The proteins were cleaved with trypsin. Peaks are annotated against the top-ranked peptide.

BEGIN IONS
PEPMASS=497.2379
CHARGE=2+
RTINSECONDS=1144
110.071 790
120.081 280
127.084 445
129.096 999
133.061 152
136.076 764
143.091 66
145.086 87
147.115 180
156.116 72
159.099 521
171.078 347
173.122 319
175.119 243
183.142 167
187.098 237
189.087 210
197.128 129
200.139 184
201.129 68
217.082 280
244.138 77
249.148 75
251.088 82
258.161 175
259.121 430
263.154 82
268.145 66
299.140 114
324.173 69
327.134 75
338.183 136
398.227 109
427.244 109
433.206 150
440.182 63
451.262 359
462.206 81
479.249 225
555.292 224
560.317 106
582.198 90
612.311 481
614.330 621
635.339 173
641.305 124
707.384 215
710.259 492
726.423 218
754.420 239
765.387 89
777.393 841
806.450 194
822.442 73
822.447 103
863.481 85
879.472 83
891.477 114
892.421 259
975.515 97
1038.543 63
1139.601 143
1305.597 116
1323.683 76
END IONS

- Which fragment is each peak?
  175.119,y1
338.183,y2
451.262,y3
614.330,y4
777.393,y5
892.421,y6
217.082,b2
189.087,a2
136.076,Y immonium

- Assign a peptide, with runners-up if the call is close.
  TDYYIYR
Confidence: 0.99

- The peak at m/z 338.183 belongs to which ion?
  That's y2 at m/z 338.183, in other words the last 2 residues (YR), charge 1+.

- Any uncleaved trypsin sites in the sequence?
  No.